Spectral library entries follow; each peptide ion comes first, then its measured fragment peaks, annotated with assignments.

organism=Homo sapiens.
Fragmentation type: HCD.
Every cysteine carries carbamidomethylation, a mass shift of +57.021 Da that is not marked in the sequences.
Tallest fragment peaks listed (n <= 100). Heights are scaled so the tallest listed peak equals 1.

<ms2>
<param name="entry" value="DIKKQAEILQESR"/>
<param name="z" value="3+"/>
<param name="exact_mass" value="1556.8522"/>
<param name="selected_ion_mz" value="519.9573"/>
<mz>101.071 102.055 111.072 129.102 131.117 174.665 175.118 184.097 199.181 201.087 201.123 215.139 229.118 242.148 245.125 251.124 257.197 260.130 262.150 294.454 307.189 308.159 316.670 316.811 327.201 328.707 339.441 342.707 349.713 362.701 373.203 384.227 385.251 391.193 392.256 393.229 398.217 398.710 406.257 407.226 432.750 440.760 441.256 449.770 454.561 455.254 456.293 457.240 463.767 475.615 475.930 481.611 497.311 497.802 501.242 502.223 506.312 508.274 511.793 513.954 514.283 527.244 529.868 558.292 567.329 568.301 570.325 585.331 592.820 597.297 599.300 601.328 613.364 615.308 632.334 642.323 656.371 656.867 665.375 684.397 698.418 712.343 721.380 721.871 745.418 795.424 811.501 813.444 874.458 908.537 926.528 945.494 1039.615 1057.492 1068.588 1073.558 1074.538 1112.307 1134.214 1218.818</mz>
<I>0.03 0.04 0.01 0.24 0.02 0.02 0.07 0.02 0.03 0.05 0.83 0.02 0.14 0.03 0.02 0.05 0.03 0.04 0.25 0.02 0.02 0.03 0.11 0.01 0.01 0.04 0.02 0.02 0.04 0.02 0.04 0.03 0.02 0.39 0.06 0.10 0.03 0.02 0.05 0.18 0.02 0.03 0.06 0.35 0.02 0.03 0.03 0.04 0.18 0.02 0.02 0.09 0.02 0.03 0.06 0.17 0.09 0.03 0.02 0.04 0.13 0.02 0.02 0.02 0.03 0.04 0.05 0.20 0.03 0.04 0.02 0.08 0.04 0.05 1.00 0.02 0.03 0.05 0.34 0.06 0.19 0.02 0.08 0.04 0.34 0.04 0.09 0.29 0.08 0.02 0.20 0.05 0.04 0.02 0.02 0.06 0.02 0.02 0.02 0.03</I>
<ion>"Q immonium" "E immonium" "" "" "" "" "y1" "" "" "int AE" "a2" "" "b2" "int LQ" "y2-NH3" "y4-H2O++" "int KK" "y4++" "y2" "" "b5++" "y5-NH3++" "y5++" "" "" "" "" "b6++" "" "" "" "" "" "y3" "" "" "b7-H2O++" "b7-NH3++" "" "b7++" "" "" "" "" "" "b8-NH3++" "int KKQA" "int KQAE" "b8++" "" "" "y12+++" "" "" "y4-H2O" "y4-NH3" "" "" "b9-NH3++" "precursor-H2O+++" "precursor-NH3+++" "" "" "" "" "" "" "" "y10-NH3++" "" "" "y10++" "b5" "y5-NH3" "y5" "" "y11-H2O++" "y11-NH3++" "y11++" "b6" "" "" "" "" "y6" "" "" "b7" "y7" "" "b8" "y8" "b9" "" "" "y9" "" "" "" ""</ion>
</ms2>
Confidence: very high

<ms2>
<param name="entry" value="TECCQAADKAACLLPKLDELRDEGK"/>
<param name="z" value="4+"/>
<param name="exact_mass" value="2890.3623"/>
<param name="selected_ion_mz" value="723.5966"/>
<mz>129.102 129.175 133.043 140.070 147.185 178.065 185.091 185.164 199.180 203.102 204.132 209.087 213.159 226.155 227.174 230.114 231.097 258.142 289.484 317.192 321.071 329.216 357.210 359.196 381.174 391.128 444.239 449.134 513.225 518.256 518.751 527.263 568.731 601.310 609.803 650.347 652.699 657.861 661.807 662.073 662.314 666.069 666.324 666.573 691.016 691.363 694.069 694.339 694.590 706.389 706.891 707.387 710.581 714.567 714.709 715.030 715.379 719.099 719.343 719.603 719.843 738.390 742.079 763.946 775.401 777.390 781.075 781.406 834.417 843.440 845.059 851.442 878.965 879.463 882.091 882.429 887.761 914.482 925.104 930.779 931.092 931.440 954.450 955.470 961.446 978.530 1071.556 1072.040 1072.568 1074.538 1107.101 1107.562 1121.570 1171.604 1218.602 1232.577 1299.684 1301.675 1308.109 1533.304</mz>
<I>0.13 0.03 0.13 0.04 0.03 0.04 0.04 0.04 0.21 0.41 0.04 0.03 0.08 0.07 0.09 0.03 0.27 0.03 0.03 0.03 0.03 0.04 0.04 0.03 0.03 0.06 0.03 0.05 0.04 0.05 0.05 0.18 0.04 0.04 1.00 0.37 0.03 0.04 0.04 0.06 0.06 0.09 0.19 0.13 0.04 0.04 0.05 0.03 0.03 0.04 0.06 0.09 0.03 0.03 0.05 0.08 0.07 0.05 0.07 0.07 0.08 0.13 0.03 0.05 0.08 0.03 0.06 0.10 0.25 0.08 0.03 0.03 0.06 0.08 0.04 0.09 0.55 0.09 0.04 0.06 0.08 0.07 0.06 0.04 0.05 0.04 0.04 0.05 0.05 0.04 0.06 0.05 0.03 0.04 0.20 0.04 0.13 0.03 0.03 0.03</I>
<ion>"y1-H2O" "" "C(cam) immonium" "" "" "" "" "" "" "a2" "y2" "" "" "" "" "" "b2" "" "" "" "" "" "int KLD" "y6++" "" "b3" "" "" "" "" "" "" "" "" "" "y11++" "" "" "" "" "" "y23++++" "y23++++ iso1" "y23++++ iso2" "" "" "" "" "" "" "y12++" "y12++ iso1" "" "" "y19+++" "" "" "precursor-H2O++++" "precursor-NH3++++" "" "" "y20+++" "" "" "" "" "y21+++" "y21+++ iso1" "y22+++" "y14++" "" "" "y15++" "y15++ iso1" "" "" "y23+++" "y16++" "" "y24+++" "" "" "" "" "y8" "y17++" "y19++" "" "" "y9" "" "" "" "" "" "" "y11" "" "" ""</ion>
</ms2>
Confidence: very high